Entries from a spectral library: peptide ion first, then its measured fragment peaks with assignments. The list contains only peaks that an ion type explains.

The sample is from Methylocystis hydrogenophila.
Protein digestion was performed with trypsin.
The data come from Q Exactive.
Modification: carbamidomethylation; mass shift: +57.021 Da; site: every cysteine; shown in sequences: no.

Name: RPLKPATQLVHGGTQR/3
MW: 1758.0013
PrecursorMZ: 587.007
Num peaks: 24
157.11 9 y1-H2O
175.12 18 y1
328.17 73 y6(2+)
367.25 7 b3
377.70 10 y7(2+)
438.26 8 b8-NH3(2+)
446.77 13 b8(2+)
461.24 9 y4
494.31 9 b9-H2O(2+)
494.80 8 b9-NH3(2+)
503.31 27 b9(2+)
518.27 74 y5
552.85 14 b10(2+)
581.01 16 parent-H2O(3+)
581.33 26 parent-NH3(3+)
621.38 18 b11(2+)
632.84 7 y12(2+)
655.33 100 y6
663.43 6 b6
754.39 38 y7
801.96 8 y15(2+)
867.48 15 y8
1076.70 13 a10
1104.69 20 b10
Match confidence: almost certain, 99%

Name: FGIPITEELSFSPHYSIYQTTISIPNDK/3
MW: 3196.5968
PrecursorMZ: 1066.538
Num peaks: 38
262.14 4 y2
294.18 3 int(PIT-H2O)
312.19 8 int(PIT)
318.18 5 b3
327.13 5 int(PND)
360.14 3 int(TEE)
387.24 3 a4
415.23 6 b4
441.23 6 int(PITE)
455.22 5 y4-H2O
456.21 5 y4-NH3
473.24 100 y4
570.28 11 int(PITEE)
586.32 7 y5
673.35 20 y6
683.36 9 int(PITEEL)
887.48 10 y8
890.45 4 y15(2+)
938.97 7 y16(2+)
960.82 11 y25(3+)
982.49 5 y17(2+)
988.53 10 y9
1056.03 4 y18(2+)
1099.55 11 y19(2+)
1116.59 7 y10
1220.61 7 y21(2+)
1279.65 14 y11
1285.14 7 y22(2+)
1335.65 24 y23(2+)
1392.20 5 y24(2+)
1392.71 10 y24(2+) M+1
1440.72 21 y25(2+)
1479.77 10 y13
1642.84 6 y14
1876.95 8 y16
1963.99 3 y17
2180.07 3 y19-H2O
2198.08 5 y19
Match confidence: almost certain, 99%